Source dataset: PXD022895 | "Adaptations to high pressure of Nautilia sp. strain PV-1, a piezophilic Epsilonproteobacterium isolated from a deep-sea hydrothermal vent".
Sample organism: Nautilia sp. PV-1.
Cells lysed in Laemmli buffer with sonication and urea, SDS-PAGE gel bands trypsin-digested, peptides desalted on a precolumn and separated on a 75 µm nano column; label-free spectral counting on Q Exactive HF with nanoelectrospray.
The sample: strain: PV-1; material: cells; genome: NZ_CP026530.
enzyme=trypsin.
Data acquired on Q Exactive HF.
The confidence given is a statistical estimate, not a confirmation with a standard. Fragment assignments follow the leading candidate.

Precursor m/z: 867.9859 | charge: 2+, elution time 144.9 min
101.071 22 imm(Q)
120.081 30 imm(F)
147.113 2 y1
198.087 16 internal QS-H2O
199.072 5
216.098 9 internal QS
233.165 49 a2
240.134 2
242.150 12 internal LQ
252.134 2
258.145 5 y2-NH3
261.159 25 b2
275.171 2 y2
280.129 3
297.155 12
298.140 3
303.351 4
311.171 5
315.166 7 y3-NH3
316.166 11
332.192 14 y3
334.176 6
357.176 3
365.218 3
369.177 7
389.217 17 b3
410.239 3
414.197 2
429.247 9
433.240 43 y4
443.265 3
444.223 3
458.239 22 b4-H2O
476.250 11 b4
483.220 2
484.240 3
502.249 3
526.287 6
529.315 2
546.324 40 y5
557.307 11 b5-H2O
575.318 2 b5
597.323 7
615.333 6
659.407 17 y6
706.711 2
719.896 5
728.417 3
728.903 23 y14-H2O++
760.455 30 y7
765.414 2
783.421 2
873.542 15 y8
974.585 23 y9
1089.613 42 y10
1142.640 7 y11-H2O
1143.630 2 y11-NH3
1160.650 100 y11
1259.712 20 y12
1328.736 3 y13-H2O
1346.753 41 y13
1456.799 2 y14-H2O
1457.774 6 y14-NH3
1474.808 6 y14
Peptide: FLQSVADTLTIITGQK
How sure: 0.99
Modified residues: none | Formula: C78H131N19O25 | Calculated mass: 1733.9564 Da | Mass error: +0.5 ppm | Explained intensity: 84% | Cleavages seen: 14 of 15 | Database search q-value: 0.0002 | Source protein: Large ribosomal subunit protein uL5 (rplE, B9L6M1) | Position in protein: 49-64